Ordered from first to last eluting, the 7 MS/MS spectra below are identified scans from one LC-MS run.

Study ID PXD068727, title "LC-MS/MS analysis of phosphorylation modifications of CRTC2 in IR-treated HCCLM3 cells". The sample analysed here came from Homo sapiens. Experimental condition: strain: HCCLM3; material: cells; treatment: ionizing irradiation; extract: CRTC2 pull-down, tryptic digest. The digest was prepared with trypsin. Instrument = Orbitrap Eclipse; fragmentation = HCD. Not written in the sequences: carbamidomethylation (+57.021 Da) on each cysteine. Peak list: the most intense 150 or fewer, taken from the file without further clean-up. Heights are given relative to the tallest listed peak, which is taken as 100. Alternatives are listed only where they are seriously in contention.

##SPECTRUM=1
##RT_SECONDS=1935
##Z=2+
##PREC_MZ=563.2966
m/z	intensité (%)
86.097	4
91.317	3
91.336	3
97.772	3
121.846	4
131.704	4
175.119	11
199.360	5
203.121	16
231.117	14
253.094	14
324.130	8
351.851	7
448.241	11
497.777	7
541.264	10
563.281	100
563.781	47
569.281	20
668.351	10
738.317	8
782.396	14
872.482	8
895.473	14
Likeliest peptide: MVINVHEAGR - firm, 99%
Molecular formula: C47H80N16O14S | Protein match: Hepatocyte growth factor receptor (MET, P08581) | Position in protein: 775-784 | Species: Homo sapiens | Precursor neutral mass: 1124.579 Da | Residues whose order the peaks leave open: H6-G9
Labelled peaks: 86.097: imm(L/I), 175.119: y1, 203.121: a2, 231.117: b2, 448.241: y8++, 497.777: y9++, 569.281: y5, 668.351: y6, 782.396: y7, 895.473: y8

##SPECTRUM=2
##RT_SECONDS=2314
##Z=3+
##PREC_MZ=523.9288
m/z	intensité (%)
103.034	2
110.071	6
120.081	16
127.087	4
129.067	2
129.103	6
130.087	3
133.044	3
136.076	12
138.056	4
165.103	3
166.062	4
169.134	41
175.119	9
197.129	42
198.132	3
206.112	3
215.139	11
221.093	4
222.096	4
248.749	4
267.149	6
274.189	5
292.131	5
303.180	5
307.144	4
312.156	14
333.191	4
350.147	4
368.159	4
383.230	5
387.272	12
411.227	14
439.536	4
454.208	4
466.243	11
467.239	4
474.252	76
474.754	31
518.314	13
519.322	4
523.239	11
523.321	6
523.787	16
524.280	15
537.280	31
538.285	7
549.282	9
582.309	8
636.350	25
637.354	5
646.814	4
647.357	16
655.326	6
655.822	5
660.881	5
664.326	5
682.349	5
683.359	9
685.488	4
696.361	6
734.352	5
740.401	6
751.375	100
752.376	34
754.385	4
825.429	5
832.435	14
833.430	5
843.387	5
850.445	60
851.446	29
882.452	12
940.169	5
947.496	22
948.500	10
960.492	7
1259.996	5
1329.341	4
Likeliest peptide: EIETHQGQEMLVR - good, 90%
Molecular formula: C65H108N20O23S | Protein match: Serine protease FAM111A (FAM111A, Q96PZ2) | Position in protein: 117-129 | Species: Homo sapiens | Precursor neutral mass: 1568.765 Da | Residues whose order the peaks leave open: E1-I2, E3-T4, G7-Q8
Labelled peaks: 110.071: imm(H), 175.119: y1, 215.139: a2, 274.189: y2, 387.272: y3, 518.314: y4, 519.322: y4 isotope, 549.282: y9++, 647.357: y5, 655.326: y11-H2O++, 655.822: y11-H2O++ isotope, 664.326: y11++, 832.435: y7, 960.492: y8
Likely co-fragmented peptide: VPVDVAYQR/2 at m/z 523.79, with 197.129: b2, 303.180: y2, 411.227: b4, 466.243: y3, 537.280: y4, 636.350: y5, 751.375: y6, 850.445: y7, 947.496: y8

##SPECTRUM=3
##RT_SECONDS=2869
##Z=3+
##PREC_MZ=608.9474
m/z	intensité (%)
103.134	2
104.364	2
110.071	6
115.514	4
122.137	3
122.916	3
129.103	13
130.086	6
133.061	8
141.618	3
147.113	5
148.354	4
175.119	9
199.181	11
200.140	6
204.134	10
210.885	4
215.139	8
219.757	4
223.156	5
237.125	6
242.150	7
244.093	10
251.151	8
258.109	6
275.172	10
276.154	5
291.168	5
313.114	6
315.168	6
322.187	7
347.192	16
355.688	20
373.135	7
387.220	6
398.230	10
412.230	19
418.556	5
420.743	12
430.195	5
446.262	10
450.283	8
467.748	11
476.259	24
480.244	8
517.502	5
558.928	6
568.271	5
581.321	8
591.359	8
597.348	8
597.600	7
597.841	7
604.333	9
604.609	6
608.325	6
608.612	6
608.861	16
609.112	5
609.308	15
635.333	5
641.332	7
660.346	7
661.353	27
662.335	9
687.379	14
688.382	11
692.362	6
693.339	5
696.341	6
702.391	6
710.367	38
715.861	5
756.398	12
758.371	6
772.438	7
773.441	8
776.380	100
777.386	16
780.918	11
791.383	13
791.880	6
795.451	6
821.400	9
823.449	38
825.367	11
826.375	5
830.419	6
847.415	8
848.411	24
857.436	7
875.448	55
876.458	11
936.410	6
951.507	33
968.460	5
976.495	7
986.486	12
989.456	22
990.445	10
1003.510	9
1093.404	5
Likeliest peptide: DQEEGKNHMYLFEGK - good, 90%
Molecular formula: C79H117N21O27S | Protein match: Chromodomain-helicase-DNA-binding protein 1-like (CHD1L, Q86WJ1) | Position in protein: 564-578 | Species: Homo sapiens | Precursor neutral mass: 1823.820 Da | Residues whose order the peaks leave open: D1-Q2, G5-M9, Y10-L11, F12-E13
Labelled peaks: 110.071: imm(H), 129.103: y1-H2O, 130.086: y1-NH3, 147.113: y1, 204.134: y2, 244.093: b2, 315.168: y3-H2O, 373.135: b3, 480.244: y4, 662.335: y11++, 756.398: y6, 791.383: y13++, 791.880: y13++ isotope

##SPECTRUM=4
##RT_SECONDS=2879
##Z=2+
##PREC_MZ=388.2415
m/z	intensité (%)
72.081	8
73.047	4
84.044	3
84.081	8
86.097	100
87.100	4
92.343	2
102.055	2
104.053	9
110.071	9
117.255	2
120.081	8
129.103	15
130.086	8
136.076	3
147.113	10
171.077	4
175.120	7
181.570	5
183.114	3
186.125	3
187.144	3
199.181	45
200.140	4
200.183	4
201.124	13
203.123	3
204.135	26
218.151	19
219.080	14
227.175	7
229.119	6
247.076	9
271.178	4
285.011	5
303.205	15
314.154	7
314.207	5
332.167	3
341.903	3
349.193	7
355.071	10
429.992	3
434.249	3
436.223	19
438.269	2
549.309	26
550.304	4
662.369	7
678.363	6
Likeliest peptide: ILISMAK - firm, 99%
Molecular formula: C35H66N8O9S | Protein match: Centrosome and spindle pole-associated protein 1 (CSPP1, Q1MSJ5) | Position in protein: 82-88 | Species: Homo sapiens | Precursor neutral mass: 774.468 Da | Residues whose order the peaks leave open: none
Labelled peaks: 84.081: imm(K-NH3), 86.097: imm(L/I), 87.100: imm(L/I) isotope, 104.053: imm(M), 129.103: y1-H2O, 130.086: y1-NH3, 147.113: y1, 199.181: a2, 200.140: y2-H2O, 200.183: a2 isotope, 201.124: y2-NH3, 218.151: y2, 219.080: internal-SM, 227.175: b2, 314.207: internal-LIS, 332.167: y3-NH3, 349.193: y3, 436.223: y4, 549.309: y5

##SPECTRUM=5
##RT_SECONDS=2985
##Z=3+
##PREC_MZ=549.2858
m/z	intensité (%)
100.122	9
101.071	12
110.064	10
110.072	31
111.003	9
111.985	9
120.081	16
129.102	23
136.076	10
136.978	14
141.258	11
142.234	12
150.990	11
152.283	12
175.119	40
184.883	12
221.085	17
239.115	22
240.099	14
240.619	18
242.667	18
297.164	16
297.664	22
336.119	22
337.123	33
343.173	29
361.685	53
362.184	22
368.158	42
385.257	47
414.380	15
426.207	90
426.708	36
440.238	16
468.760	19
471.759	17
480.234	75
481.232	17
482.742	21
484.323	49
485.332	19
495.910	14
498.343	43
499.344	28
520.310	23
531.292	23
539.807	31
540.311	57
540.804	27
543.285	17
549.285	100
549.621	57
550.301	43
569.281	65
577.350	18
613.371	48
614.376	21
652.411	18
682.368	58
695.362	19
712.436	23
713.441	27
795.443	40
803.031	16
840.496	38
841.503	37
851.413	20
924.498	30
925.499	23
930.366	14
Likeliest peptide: RADHLEELLEQHR - firm, 99%
Molecular formula: C69H112N24O23 | Protein match: Centrosomal protein of 131 kDa (CEP131, Q9UPN4) | Position in protein: 1064-1076 | Species: Homo sapiens | Precursor neutral mass: 1644.836 Da | Residues whose order the peaks leave open: R1-D3, Q11-H12
Labelled peaks: 101.071: imm(Q), 110.072: imm(H), 175.119: y1, 240.619: b4++, 297.164: b5++, 343.173: b3, 361.685: b6++, 362.184: b6++ isotope, 426.207: b7++, 426.708: b7++ isotope, 440.238: y3, 480.234: b4, 482.742: b8++, 543.285: prec-H2O+++, 549.285: prec+++, 549.621: prec+++ isotope, 569.281: y4, 682.368: y5, 795.443: y6, 851.413: b7, 924.498: y7, 925.499: y7 isotope

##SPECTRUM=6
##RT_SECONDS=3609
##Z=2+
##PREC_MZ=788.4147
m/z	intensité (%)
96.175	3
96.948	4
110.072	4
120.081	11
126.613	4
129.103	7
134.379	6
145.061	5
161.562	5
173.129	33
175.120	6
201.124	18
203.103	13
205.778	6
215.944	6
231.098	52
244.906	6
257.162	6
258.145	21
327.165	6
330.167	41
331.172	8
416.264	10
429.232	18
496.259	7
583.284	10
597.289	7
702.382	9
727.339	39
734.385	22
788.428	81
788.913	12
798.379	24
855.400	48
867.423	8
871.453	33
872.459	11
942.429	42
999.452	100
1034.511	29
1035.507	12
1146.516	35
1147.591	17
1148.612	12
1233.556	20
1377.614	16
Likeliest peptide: TEVVIYHGMSALQK - good, 90%
Molecular formula: C70H114N18O21S | Protein match: Chromodomain-helicase-DNA-binding protein 1-like (CHD1L, Q86WJ1) | Position in protein: 274-287 | Species: Homo sapiens | Precursor neutral mass: 1574.815 Da | Residues whose order the peaks leave open: T1-E2, G8-K14
Labelled peaks: 110.072: imm(H), 129.103: y1-H2O, 203.103: a2, 231.098: b2, 257.162: y2-H2O, 258.145: y2-NH3, 330.167: b3, 331.172: b3 isotope, 429.232: b4, 734.385: y7, 871.453: y8, 872.459: y8 isotope, 1034.511: y9, 1035.507: y9 isotope, 1147.591: y10

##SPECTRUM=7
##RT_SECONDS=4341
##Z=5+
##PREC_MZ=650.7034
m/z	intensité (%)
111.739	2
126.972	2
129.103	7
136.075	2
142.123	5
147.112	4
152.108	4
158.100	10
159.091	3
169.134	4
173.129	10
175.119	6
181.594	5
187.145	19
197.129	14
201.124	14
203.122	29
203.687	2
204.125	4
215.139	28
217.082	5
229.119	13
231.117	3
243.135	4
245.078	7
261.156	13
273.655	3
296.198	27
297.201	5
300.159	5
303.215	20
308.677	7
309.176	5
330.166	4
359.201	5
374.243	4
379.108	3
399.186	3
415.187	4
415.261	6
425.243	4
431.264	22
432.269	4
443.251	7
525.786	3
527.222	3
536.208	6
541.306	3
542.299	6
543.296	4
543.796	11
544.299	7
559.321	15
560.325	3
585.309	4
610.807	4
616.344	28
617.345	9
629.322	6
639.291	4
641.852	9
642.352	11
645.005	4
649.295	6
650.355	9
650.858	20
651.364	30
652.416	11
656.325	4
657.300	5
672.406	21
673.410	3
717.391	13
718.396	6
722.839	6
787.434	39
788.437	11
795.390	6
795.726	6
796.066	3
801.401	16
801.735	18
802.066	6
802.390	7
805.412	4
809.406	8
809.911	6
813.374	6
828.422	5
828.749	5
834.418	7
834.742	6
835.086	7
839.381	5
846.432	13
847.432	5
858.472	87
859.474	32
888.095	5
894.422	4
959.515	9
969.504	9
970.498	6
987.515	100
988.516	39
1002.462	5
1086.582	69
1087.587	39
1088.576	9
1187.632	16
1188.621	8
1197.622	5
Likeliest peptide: MVDENCVGFDHTVKPVSDMELETPTDKR - good, 90%
Molecular formula: C136H217N37O49S3 | Protein match: Multifunctional protein CAD (CAD, P27708) | Position in protein: 782-809 | Species: Homo sapiens | Precursor neutral mass: 3248.481 Da | Residues whose order the peaks leave open: M1-V2, D3-C6, G8-K14, P15-S17, D18-M19, P24-D26
Labelled peaks: 152.108: y2++, 175.119: y1, 203.122: a2, 204.125: a2 isotope, 231.117: b2, 300.159: y5-NH3++, 303.215: y2, 308.677: y5++, 309.176: y5++ isotope, 359.201: y6++, 616.344: y5, 617.345: y5 isotope, 639.291: b17+++, 717.391: y6, 718.396: y6 isotope, 801.401: y21+++, 801.735: y21+++ isotope, 802.066: y21+++ 2nd isotope, 809.406: y14++, 809.911: y14++ isotope, 828.422: y7-H2O, 834.418: y22+++, 846.432: y7, 847.432: y7 isotope, 959.515: y8, 1088.576: y9
Likely co-fragmented peptide: LTVEADLQGLNK/2 at m/z 650.86, with 147.112: y1, 215.139: b2, 261.156: y2, 374.243: y3, 431.264: y4, 443.251: b4, 559.321: y5, 672.406: y6, 787.434: y7, 858.472: y8, 987.515: y9, 1086.582: y10, 1187.632: y11